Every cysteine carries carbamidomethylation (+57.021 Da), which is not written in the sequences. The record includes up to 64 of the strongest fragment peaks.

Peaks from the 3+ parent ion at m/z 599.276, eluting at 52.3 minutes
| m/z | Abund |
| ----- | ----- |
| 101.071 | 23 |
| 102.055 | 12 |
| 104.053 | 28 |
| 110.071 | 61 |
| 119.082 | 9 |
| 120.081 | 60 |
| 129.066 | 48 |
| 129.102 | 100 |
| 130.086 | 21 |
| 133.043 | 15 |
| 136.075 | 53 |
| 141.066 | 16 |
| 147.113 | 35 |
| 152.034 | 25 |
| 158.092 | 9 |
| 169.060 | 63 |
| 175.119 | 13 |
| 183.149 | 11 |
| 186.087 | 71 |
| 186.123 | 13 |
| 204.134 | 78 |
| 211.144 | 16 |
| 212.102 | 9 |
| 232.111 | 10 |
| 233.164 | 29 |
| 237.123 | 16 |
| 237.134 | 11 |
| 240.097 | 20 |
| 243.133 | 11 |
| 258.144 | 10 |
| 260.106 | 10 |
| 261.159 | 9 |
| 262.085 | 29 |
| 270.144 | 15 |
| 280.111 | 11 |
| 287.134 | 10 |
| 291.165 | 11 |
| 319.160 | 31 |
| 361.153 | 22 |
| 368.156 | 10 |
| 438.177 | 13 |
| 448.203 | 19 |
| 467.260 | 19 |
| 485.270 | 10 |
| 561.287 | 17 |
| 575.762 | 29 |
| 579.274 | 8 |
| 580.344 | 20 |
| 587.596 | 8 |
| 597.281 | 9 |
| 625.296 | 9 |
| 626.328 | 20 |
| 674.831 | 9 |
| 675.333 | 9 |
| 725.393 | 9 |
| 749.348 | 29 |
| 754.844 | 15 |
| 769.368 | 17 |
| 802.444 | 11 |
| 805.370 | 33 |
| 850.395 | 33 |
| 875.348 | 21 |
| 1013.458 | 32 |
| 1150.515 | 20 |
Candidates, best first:
1. GQTCVVHYTGMLEDGK at M+1 | fairly confident
Mods: only the fixed ones | Elemental formula: C75H119N21O26S2 | Theoretical neutral mass: 1793.8077 Da | Intensity explained: 66% | Backbone bonds with an ion: 13 of 15 | Measured neutral mass: 1794.806 Da (M+1 peak)
Peaks accounted for: 101.071 immonium Q, 102.055 immonium E, 104.053 immonium M, 110.071 immonium H, 129.102 y1-H2O, 130.086 y1-NH3, 133.043 immonium C(cam), 136.075 immonium Y, 147.113 y1, 158.092 a2, 169.060 b2-NH3, 186.087 b2, 186.123 y2-H2O, 204.134 y2, 232.111 CV-CO internal, 237.134 VH internal, 243.133 LE internal, 260.106 CV internal, 262.085 TC internal, 287.134 b3, 319.160 y3, 361.153 TCV internal, 448.203 y4, 561.287 y5, 575.762 y10++, 625.296 y11++, 674.831 y12++, 675.333 y12++ isotope, 749.348 y7, 754.844 y13++, 805.370 y14++, 850.395 y8, 1013.458 y9, 1150.515 y10

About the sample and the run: The origin of the sample is Homo sapiens. Experimental condition: method: strong cation exchange fractionation; extract: strong cation exchange peptide fraction; fraction: SCX fraction 5. enzyme=trypsin. The spectra were recorded with HCD fragmentation.